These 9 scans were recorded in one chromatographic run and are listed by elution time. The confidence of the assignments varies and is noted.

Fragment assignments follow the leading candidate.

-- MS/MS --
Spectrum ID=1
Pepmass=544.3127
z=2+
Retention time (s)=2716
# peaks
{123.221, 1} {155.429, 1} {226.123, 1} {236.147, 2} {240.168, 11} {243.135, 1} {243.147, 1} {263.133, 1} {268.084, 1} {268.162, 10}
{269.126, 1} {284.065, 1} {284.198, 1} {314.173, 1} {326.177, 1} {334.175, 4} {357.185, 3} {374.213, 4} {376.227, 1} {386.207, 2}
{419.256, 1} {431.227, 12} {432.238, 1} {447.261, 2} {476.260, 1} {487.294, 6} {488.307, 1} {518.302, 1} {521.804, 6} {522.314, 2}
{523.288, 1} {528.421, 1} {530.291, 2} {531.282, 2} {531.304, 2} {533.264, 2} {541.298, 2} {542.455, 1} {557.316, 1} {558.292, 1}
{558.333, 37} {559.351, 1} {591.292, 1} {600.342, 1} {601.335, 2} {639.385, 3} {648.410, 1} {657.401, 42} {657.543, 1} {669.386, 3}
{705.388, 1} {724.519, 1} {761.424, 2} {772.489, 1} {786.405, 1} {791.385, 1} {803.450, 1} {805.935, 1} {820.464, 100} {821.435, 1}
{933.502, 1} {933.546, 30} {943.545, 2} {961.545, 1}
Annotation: -
Sequences that fit: unassigned

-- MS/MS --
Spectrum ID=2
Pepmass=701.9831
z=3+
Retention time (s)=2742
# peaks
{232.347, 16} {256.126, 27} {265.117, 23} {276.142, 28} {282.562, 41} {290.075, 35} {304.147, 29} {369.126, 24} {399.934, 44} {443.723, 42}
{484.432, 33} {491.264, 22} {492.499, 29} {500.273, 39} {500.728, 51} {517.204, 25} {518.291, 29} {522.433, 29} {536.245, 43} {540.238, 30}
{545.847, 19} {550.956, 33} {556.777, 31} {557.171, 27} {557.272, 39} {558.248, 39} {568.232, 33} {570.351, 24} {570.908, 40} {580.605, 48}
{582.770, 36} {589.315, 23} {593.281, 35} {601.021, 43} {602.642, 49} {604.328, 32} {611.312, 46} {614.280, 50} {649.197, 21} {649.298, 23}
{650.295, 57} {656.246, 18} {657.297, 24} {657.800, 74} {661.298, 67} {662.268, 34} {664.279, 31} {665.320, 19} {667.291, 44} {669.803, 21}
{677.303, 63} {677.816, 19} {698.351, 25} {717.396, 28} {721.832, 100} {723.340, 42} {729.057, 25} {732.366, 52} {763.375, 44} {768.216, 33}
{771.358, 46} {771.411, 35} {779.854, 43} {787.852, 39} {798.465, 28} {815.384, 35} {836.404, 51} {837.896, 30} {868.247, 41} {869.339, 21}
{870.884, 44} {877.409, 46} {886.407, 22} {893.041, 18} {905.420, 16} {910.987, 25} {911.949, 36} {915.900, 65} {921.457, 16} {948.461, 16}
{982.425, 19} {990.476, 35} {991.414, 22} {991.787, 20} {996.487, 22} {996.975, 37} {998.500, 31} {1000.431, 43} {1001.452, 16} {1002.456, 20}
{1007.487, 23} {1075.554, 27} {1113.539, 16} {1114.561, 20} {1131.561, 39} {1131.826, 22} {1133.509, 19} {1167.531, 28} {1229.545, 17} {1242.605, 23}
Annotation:
ion	m/z
y6	662.268
y10	991.414
b5	657.297
b8 +IDD	1000.431
b8 2+	500.728
b9 +I	1113.539
b9 2+	557.272
b10 2+ +N	614.280
b11 2+ +S	657.800
b13 2+ +GA	721.832
b14 2+ +V	771.358
b16 2+ +EC(cam)	915.900
y3-H2O	256.126
b8-H2O	982.425
b11-NH3 2+	649.298
b12-H2O 2+	677.303
b12-NH3 2+	677.816
Sequences that fit:
1) HPH(cam)DIIDDINSGAVEC(cam)PAS [doubtful, 10%]
2) H(cam)PHDIIDDINSGAVEC(cam)PAS [doubtful, 10%]
3) (cam)-HPHDIIDDINSGAVEC(cam)PAS [doubtful, 5%]
The site of the modification is ambiguous.

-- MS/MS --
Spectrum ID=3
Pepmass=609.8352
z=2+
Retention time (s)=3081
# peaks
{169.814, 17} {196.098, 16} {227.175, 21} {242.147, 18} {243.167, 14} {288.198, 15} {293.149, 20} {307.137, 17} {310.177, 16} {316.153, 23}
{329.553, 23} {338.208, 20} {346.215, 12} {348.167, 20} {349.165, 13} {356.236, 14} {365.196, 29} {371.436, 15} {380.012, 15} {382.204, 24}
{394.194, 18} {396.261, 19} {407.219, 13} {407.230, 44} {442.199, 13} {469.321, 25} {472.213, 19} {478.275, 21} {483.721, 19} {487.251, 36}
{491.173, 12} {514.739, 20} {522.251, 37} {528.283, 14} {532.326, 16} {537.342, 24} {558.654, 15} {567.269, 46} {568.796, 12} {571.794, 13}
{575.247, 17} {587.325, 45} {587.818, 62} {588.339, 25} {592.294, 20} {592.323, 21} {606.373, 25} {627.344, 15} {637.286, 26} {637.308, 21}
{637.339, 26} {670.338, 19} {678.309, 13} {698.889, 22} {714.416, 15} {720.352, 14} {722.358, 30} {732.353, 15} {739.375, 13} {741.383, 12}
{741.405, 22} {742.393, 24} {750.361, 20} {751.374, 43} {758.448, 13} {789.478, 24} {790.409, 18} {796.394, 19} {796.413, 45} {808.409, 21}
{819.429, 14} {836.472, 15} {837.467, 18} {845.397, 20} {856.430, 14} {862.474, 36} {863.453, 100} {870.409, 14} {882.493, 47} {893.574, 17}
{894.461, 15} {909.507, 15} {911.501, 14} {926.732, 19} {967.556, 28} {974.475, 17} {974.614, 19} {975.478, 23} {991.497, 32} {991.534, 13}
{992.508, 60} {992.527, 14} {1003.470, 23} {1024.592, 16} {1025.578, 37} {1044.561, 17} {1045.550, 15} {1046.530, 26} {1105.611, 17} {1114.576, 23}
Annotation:
ion	m/z
y2 +YK	310.177
y5 +FGI	627.344
y6 +N	741.383
y8 +LI	967.556
y9 +G	1024.592
b3 +H(cam)GL	365.196
b4 +I	478.275
b5 +N	592.323
b6 +F	739.375
b7 +G	796.413
b8 +I	909.507
y2-NH3	293.149
y7-NH3	837.467
b6-NH3	722.358
Sequences that fit:
1) H(cam)GLINFGIYK [doubtful, 20%]
2) (cam)-HGLINFGIYK [doubtful, 20%]
The site of the modification is ambiguous.

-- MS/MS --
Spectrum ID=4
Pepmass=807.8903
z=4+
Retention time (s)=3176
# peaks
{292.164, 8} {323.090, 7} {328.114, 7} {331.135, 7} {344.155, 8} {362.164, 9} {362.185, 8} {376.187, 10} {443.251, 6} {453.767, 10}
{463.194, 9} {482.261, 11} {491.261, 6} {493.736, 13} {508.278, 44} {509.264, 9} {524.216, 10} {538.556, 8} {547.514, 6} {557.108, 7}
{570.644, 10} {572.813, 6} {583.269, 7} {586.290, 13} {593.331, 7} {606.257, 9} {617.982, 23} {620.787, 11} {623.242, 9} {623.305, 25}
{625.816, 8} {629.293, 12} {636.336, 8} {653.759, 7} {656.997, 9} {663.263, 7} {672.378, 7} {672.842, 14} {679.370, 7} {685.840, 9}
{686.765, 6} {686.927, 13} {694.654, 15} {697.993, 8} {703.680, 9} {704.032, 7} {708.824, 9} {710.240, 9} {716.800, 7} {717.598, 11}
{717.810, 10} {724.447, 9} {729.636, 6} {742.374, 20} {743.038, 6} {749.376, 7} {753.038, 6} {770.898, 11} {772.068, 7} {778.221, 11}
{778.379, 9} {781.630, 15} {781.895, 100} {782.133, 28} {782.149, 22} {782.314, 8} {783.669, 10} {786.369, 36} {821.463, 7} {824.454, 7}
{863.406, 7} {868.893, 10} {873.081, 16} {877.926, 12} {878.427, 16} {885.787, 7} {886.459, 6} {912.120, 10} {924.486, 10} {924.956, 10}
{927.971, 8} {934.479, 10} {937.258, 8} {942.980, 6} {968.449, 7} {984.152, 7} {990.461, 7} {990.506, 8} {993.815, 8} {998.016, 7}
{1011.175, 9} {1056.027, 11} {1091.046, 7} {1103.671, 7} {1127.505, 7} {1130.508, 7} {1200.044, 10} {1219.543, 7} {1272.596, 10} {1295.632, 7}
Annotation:
ion	m/z
y4	508.278
y5 +D	623.305
y6 +Y	786.369
y11 2+	685.840
y15 3+	617.982
b5	629.293
b6 +L	742.374
y2-H2O	292.164
y10-NH3 2+	620.787
Sequences that fit:
1) (cam)-LETMPLYLEDDIRPDIKDDIYDPTYK [tentative, 40%]

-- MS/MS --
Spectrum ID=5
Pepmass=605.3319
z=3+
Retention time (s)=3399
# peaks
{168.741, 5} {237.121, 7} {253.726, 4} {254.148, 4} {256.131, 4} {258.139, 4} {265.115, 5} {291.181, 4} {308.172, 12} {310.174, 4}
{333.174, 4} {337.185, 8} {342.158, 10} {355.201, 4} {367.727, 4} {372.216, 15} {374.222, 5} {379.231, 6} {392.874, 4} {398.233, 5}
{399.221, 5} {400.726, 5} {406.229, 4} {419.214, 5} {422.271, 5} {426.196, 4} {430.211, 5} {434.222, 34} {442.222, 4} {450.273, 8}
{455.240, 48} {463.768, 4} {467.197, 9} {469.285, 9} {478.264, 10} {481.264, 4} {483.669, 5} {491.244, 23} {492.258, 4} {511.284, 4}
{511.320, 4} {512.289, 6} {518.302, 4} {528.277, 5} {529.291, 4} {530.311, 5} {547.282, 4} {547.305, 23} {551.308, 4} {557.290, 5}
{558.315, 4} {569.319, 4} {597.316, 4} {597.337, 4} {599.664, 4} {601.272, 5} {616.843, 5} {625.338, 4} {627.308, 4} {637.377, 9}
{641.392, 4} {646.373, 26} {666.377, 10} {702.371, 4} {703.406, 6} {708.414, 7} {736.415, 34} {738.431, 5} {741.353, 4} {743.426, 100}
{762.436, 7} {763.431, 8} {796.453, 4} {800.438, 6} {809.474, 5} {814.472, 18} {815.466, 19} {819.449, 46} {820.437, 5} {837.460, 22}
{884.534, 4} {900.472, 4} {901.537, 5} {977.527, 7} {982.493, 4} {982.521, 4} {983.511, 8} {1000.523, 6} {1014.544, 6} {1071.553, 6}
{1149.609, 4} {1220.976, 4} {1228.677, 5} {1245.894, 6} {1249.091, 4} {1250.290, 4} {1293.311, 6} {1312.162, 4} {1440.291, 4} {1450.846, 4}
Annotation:
ion	m/z
y4	434.222
y5 +I	547.305
y6 +V	646.373
y7 +P	743.426
y7 2+	372.216
y8 +A	814.472
y9 +Y	977.527
y11 +AT	1149.609
b2 +(cam)-IH	308.172
b3 +F	455.240
b6 +PLA	736.415
b7 +T	837.460
b8 +Y	1000.523
b9 +A	1071.553
y5-H2O	529.291
y8-H2O	796.453
y8-NH3 2+	399.221
b7-H2O	819.449
b8-H2O	982.521
b11-H2O 2+	625.338
a6	708.414
parent-NH3 3+	599.664
internal TY-CO	237.121
internal TY	265.115
Sequences that fit:
1) (cam)-IHFPLATYAPVISAEK [tentative, 60%]
2) IH(cam)FPLATYAPVISAEK [doubtful, 10%]
The site of the modification is ambiguous.

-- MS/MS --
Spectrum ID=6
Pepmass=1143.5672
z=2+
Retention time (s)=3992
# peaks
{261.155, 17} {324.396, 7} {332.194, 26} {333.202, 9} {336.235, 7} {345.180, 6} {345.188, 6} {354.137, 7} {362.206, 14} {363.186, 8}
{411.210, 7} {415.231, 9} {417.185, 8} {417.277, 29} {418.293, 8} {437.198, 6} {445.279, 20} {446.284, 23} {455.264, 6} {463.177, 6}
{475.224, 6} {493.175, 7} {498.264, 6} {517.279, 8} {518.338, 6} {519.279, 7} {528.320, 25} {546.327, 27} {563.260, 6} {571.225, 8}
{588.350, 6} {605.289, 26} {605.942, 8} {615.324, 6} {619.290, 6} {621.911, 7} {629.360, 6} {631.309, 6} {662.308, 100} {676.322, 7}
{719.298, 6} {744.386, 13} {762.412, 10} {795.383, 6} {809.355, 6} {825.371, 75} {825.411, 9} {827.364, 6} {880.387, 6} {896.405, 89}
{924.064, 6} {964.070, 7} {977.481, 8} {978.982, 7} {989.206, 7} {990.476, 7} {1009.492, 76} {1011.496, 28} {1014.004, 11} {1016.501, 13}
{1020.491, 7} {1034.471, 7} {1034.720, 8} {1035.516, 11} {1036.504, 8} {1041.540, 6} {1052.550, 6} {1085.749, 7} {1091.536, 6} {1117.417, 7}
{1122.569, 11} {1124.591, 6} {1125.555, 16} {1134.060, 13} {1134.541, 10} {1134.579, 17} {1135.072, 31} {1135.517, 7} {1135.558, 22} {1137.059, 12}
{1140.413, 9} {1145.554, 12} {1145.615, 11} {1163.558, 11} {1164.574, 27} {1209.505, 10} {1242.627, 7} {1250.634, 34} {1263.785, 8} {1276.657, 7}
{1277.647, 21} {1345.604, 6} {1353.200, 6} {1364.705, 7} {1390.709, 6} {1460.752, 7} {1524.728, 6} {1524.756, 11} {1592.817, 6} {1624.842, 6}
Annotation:
ion	m/z
y3 +ESK	363.186
y5 +NQ	605.289
y6 +G	662.308
y7 +Y	825.371
y8 +A	896.405
y9 +L	1009.492
y10 +L	1122.569
y11 +Q	1250.634
y17 2+	977.481
b2 +FL	261.155
b3 +A	332.194
b4 +I	445.279
b5 +T	546.327
b9	1035.516
b11 +QL	1276.657
y3-H2O	345.180
b5-H2O	528.320
b6-H2O	629.360
b7-H2O	744.386
b10-H2O	1145.554
parent-H2O 2+	1134.060
Sequences that fit:
1) FLAITTDC(cam)LQLLAYGNQESK as its M+1 isotope [tentative, 50%]
2) FLAITTDC(cam)LQ(deam)LLAYGNQESK [doubtful, 15%]
3) FLAITTDC(cam)LQ(deam)ILAYGNQESK [doubtful, 15%]

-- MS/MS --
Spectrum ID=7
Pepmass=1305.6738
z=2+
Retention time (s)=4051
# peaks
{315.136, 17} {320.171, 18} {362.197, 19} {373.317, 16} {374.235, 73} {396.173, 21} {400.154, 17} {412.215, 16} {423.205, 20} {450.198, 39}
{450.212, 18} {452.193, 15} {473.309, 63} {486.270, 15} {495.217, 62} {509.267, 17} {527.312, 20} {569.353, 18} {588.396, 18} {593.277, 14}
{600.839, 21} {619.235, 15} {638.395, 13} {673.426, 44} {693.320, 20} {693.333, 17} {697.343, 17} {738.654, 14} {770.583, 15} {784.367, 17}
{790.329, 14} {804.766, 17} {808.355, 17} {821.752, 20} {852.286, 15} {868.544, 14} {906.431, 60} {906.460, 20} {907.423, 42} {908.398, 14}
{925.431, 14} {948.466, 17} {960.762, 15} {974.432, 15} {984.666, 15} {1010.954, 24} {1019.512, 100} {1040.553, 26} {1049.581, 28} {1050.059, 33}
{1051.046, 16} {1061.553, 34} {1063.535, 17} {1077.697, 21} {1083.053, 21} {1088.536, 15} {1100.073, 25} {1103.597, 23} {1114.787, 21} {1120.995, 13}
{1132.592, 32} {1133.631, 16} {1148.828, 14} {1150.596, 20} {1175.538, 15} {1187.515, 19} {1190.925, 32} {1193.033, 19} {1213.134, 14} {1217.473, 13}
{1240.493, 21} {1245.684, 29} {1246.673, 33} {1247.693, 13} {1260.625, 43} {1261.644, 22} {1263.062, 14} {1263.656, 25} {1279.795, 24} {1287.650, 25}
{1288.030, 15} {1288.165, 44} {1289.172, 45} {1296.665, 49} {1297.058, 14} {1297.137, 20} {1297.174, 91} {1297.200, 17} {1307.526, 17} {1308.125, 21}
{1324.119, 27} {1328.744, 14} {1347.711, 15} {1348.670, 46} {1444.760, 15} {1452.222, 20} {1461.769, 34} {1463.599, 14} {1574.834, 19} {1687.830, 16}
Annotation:
ion	m/z
y3 +LNK	374.235
y4 +V	473.309
y6 +SL	673.426
y11	1260.625
y19 2+	1049.581
y20 2+ +T	1100.073
b10	1150.596
y5-NH3	569.353
y19-H2O 2+	1040.553
b4-H2O	495.217
b6-H2O	693.320
b7-NH3	808.355
b8-H2O	906.431
b8-NH3	907.423
b9-H2O	1019.512
b10-H2O	1132.592
b11-H2O	1245.684
b11-NH3	1246.673
b13-H2O	1461.769
parent-H2O 2+	1296.665
parent-NH3 2+	1297.174
internal PTNV	412.215
Sequences that fit:
1) (cam)-EPQTPTNVIILSEAEEESLVLNK [doubtful, 25%]

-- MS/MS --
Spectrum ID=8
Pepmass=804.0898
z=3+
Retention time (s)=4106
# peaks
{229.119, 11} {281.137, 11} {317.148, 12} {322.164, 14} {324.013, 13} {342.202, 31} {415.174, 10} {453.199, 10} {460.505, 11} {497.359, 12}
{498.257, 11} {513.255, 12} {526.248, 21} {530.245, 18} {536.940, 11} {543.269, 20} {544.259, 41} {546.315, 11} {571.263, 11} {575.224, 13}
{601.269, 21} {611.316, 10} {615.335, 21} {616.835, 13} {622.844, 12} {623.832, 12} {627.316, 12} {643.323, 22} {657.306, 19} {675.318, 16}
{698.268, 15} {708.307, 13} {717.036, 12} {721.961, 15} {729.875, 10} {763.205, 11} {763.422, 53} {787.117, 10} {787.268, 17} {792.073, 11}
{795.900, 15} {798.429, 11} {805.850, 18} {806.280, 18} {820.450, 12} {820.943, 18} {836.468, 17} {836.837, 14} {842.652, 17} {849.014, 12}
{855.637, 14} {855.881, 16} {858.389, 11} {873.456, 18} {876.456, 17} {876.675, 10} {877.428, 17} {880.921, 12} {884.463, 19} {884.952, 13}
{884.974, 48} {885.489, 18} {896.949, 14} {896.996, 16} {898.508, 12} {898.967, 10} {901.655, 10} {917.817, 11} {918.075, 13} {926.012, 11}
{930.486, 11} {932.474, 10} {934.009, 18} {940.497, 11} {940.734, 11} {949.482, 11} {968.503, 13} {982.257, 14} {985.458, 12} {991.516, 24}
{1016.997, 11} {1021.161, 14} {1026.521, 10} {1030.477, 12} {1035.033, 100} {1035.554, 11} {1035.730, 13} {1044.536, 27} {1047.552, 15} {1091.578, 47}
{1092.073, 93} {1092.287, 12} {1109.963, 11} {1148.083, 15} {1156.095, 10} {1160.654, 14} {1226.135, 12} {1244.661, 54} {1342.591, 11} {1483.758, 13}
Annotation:
ion	m/z
y8	1044.536
y10 +SI	1244.661
y10 2+	622.844
y13 2+ +PAI	763.422
y14 2+ +N	820.450
y15 2+ +Q	884.463
y16 2+ +V	934.009
y17 2+ +D	991.516
y18 2+ +S	1035.033
y19 2+ +L	1091.578
y20 2+ +E	1156.095
b2 +VE	229.119
b3 +L	342.202
b5 +SD	544.259
b6 +V	643.323
y8-H2O	1026.521
b5-H2O	526.248
a6	615.335
y19 2+ M+1	1092.073
Sequences that fit:
1) VELSDVQNPAISITENVLH(cam)FK [tentative, 60%]
2) VELSDVQNPAISITE(cam)NVLHFK [doubtful, 10%]
The site of the modification is ambiguous.

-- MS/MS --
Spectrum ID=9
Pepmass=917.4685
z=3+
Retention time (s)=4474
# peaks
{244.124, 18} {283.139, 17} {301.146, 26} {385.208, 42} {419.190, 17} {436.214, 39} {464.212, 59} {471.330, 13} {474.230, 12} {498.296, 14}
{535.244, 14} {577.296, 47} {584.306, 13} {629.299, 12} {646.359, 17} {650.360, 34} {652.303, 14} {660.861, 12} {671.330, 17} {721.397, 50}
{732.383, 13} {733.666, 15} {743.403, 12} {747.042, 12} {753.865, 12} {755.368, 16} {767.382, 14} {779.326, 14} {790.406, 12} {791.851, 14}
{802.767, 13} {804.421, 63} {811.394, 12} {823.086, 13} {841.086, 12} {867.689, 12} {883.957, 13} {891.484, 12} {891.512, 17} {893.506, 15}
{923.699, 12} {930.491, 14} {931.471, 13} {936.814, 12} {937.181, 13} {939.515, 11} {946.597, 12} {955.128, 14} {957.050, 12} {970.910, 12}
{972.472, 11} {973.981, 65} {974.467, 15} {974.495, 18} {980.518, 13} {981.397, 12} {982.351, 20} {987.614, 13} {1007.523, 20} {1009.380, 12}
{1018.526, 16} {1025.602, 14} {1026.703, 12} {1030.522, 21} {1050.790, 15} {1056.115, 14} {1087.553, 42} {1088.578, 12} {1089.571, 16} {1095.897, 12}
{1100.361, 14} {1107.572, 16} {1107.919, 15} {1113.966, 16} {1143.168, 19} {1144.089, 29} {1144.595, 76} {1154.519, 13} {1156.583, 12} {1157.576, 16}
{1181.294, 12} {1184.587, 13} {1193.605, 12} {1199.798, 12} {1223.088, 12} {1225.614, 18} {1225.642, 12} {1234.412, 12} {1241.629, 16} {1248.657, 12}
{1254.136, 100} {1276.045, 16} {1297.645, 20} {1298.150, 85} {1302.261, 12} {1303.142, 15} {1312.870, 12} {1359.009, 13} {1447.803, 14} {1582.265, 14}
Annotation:
ion	m/z
y6	650.360
y7 +A	721.397
y9 +GL	891.512
y11 +TD	1107.572
y19 2+	973.981
y20 2+ +L	1030.522
y21 2+ +N	1087.553
y22 2+ +L	1144.089
y23 2+ +Y	1225.614
y24 2+ +G	1254.136
y25 2+ +S	1297.645
b3 +(cam)-VSG	301.146
b4 +Y	464.212
b5 +L	577.296
b7 +NL	804.421
y11-H2O	1089.571
b3-H2O	283.139
b11-H2O	1156.583
b11-NH3	1157.576
a4	436.214
y22 2+ M+1	1144.595
Sequences that fit:
1) (cam)-VSGYLNLAADLAHNFTDGLAIGASFR [tentative, 40%]

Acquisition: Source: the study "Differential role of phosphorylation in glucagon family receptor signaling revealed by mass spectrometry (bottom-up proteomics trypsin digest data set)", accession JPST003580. Species: Homo sapiens. Recorded for this sample: strain: FreeStyle 293-F; material: cells; treatment: glucagon (1-29); dose: 1 µM; time: 10 min. Proteins were digested with trypsin.